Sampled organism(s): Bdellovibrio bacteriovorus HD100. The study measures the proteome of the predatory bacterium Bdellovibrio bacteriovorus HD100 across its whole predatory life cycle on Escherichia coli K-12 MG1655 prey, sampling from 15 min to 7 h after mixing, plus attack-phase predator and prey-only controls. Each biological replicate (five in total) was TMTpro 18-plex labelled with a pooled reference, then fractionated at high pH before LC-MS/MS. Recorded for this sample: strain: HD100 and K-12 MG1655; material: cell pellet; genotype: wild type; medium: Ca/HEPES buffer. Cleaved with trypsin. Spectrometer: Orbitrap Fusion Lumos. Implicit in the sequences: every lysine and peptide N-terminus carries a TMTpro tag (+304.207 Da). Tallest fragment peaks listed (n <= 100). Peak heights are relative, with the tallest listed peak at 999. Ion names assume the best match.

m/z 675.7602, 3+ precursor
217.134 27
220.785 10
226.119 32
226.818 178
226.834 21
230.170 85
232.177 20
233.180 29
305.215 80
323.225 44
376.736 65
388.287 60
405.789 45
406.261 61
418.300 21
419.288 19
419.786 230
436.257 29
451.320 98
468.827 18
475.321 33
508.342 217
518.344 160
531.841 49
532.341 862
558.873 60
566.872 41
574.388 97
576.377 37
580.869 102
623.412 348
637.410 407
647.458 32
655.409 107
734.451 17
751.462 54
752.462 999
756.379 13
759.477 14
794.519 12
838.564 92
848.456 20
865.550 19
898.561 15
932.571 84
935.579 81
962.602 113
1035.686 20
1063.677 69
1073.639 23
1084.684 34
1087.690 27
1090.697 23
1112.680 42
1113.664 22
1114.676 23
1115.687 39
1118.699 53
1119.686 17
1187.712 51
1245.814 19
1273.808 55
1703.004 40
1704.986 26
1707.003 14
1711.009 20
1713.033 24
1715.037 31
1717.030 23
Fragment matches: 226.119 [internal-PQ], 305.215 [cleaved tag], 376.736 [y4++], 406.261 [b1+], 419.786 [b2++], 436.257 [internal-PQPI], 451.320 [y1+], 508.342 [y2+], 532.341 [b4++], 580.869 [b5++], 637.410 [b6++], 655.409 [y3+], 734.451 [y4-H2O+], 752.462 [y4+], 759.477 [b8++], 838.564 [b2+], 865.550 [y5+], 962.602 [y6+], 1035.686 [a4+], 1063.677 [b4+], 1073.639 [y7-NH3+], 1187.712 [y8+], 1245.814 [a6+], 1273.808 [b6+]
Peptide: TKPQPIPFGK
Match probability: 99%
Alternative assignments: none
Chemical formula: C77[13C]21H160N16[15N]6O22
Mass error: -0.8 ppm
Share of listed intensity explained: 64%
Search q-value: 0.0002
Protein's organism: Bdellovibrio bacteriovorus
Observed mass: 2024.259 Da
Order taken from the database: P3-Q4